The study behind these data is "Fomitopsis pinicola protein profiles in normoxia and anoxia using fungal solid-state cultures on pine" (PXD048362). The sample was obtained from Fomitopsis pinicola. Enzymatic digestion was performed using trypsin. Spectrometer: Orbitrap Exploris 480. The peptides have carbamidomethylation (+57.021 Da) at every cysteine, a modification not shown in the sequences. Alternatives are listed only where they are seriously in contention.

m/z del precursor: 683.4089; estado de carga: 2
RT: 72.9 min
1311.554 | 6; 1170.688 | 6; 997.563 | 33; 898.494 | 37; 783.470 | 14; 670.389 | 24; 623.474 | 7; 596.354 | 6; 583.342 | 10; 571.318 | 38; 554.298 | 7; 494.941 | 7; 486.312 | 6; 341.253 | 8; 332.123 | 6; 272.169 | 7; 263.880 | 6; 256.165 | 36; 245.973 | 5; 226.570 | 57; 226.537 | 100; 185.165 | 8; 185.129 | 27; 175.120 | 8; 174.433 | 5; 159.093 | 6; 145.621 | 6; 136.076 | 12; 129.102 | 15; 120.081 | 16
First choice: LAALVDIVPPTTR
Est. probability: 0.99
Modified residues: none
Theoretical neutral mass: 1364.8028 Da
Precursor mass error: +0.4 ppm
Intensity explained: 44%
Bonds covered: 8 of 12
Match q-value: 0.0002
Precursor neutral mass: 1364.803 Da
Order not fixed by the main ion series: L1-A2, P9-T12
Peak annotations: 175.120 (y1), 185.129 (b2), 256.165 (b3), 554.298 (y5-17), 571.318 (y5), 583.342 (b6), 670.389 (y6), 783.470 (y7), 898.494 (y8), 997.563 (y9)